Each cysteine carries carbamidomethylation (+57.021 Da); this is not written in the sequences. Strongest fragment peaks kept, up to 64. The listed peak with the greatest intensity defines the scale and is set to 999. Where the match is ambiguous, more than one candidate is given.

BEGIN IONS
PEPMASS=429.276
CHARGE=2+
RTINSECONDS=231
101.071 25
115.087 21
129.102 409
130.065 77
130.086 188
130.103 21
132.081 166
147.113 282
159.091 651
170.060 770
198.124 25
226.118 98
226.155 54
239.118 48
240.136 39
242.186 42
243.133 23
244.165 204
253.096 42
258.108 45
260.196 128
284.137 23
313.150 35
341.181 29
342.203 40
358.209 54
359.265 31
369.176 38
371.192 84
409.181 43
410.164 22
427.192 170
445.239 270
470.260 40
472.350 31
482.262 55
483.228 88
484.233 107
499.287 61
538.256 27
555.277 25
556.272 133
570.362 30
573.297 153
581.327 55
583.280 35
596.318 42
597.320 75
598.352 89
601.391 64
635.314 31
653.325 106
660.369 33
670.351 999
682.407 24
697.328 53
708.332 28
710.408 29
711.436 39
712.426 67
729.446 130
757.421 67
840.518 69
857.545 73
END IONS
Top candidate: KLEQVLK - 35%; alternatively KIEQVLK - 35%; alternatively KSPSVVIK - 20%
Measured neutral mass: 856.537 Da
Ions assigned, assuming the first: 101.071 (immonium Q) | 129.102 (y1-H2O) | 130.086 (y1-NH3) | 147.113 (y1) | 242.186 (b2) | 244.165 (y4 2+) | 260.196 (y2) | 359.265 (y3) | 482.262 (b4-NH3) | 499.287 (b4) | 570.362 (a5) | 581.327 (b5-NH3) | 598.352 (b5) | 711.436 (b6) | 712.426 (y6-NH3) | 729.446 (y6) | 857.545 (precursor)

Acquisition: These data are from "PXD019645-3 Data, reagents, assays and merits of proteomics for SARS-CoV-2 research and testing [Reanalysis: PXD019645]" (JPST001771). The digestion used trypsin. Acquisition instrument: Orbitrap Fusion Lumos.